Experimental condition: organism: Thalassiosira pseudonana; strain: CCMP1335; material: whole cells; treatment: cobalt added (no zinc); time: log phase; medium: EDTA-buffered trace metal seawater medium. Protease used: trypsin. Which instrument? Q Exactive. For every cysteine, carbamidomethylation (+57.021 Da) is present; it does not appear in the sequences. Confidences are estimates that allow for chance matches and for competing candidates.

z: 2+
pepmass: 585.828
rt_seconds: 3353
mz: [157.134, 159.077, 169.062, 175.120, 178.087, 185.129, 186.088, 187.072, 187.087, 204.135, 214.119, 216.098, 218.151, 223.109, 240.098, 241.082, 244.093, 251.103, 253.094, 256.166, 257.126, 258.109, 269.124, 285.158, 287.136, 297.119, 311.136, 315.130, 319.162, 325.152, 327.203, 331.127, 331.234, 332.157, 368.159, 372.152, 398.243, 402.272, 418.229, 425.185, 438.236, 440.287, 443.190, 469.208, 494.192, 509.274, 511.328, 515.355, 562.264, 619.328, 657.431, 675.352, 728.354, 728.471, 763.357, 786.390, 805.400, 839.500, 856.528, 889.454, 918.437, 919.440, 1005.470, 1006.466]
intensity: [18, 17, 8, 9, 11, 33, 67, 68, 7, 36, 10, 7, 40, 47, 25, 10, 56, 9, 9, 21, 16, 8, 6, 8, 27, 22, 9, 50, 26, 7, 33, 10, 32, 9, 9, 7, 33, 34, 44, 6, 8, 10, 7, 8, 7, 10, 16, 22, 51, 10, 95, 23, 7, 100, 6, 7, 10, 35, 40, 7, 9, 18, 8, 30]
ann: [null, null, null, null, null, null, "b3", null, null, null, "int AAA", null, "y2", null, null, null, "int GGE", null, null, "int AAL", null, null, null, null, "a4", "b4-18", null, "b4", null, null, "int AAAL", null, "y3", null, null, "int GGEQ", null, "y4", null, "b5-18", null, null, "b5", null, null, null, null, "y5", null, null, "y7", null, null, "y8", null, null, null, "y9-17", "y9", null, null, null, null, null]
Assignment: AGGEQAAALALAK, 0.99
Modifications: none; Molecular formula: C50H87N15O17; Calculated mass: 1169.6404 Da; Intensity explained: 49%; Source protein: Band 7 domain-containing protein (THAPSDRAFT_32022, B8BUQ9); Protein positions: 242-254; Observed mass: 1169.641 Da
Likely interfering peptide: YSNEIGWDGK (2+, m/z 584.77): y2 204.135, b2 251.103, y3 319.162, b4 494.192, y5 562.264, y6 675.352, y8 918.437, y9 1005.470